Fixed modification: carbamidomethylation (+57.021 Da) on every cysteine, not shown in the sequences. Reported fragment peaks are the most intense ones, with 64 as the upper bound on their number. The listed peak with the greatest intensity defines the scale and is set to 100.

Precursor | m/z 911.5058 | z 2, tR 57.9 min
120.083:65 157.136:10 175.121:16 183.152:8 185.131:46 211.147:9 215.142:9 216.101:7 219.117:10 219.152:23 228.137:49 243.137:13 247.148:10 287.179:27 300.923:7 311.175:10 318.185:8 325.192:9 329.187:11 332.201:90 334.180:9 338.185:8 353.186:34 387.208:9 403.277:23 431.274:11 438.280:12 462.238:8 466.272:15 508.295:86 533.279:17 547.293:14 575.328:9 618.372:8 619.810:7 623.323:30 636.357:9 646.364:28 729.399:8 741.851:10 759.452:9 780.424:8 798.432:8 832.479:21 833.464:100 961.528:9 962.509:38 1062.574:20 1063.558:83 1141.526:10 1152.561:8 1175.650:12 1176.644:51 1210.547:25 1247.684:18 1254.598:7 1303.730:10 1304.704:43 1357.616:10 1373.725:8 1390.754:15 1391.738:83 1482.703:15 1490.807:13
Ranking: {"IAFVSGALTEPIN[Deamidated]GIYR": "99%"}
Molecular formula: C84H132N20O25
Theoretical neutral mass: 1820.9673 Da
Precursor mass error: +16.3 ppm
Share of listed intensity explained: 69%
Bonds covered: 13 of 16
Species: Carnobacterium divergens
Neutral mass: 1820.997 Da
Order not fixed by the main ion series: I1-A2, P11-I12, G14-I15
Marked peaks:
175.121  y_1
338.185  y_2
508.295  y_4
623.323  y_5
833.464  y_7
962.509  y_8
1063.558  y_9
1176.644  y_10
1247.684  y_11
1304.704  y_12
1391.738  y_13
1490.807  y_14
185.131  b_2
332.201  b_3
431.274  b_4
575.328  b_6
646.364  b_7
759.452  b_8
1373.725  y_13-H2O
157.136  a_2
403.277  a_4
618.372  a_7
183.152  int(PI-CO)
211.147  int(PI)
215.142  int(LT)
216.101  int(SGA)
219.117  int(AF)
219.152  int(FV-CO)
247.148  int(FV)
318.185  int(AFV)
329.187  int(SGAL)
334.180  int(FVS)
120.083  immonium F

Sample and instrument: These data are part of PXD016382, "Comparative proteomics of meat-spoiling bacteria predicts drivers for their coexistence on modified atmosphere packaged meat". Sample conditions: material: bacterial cells; medium: meat simulation medium; time: exponential growth phase. The enzyme used for digestion was trypsin. Mass spectrometer Q Exactive HF-X, fragmentation HCD.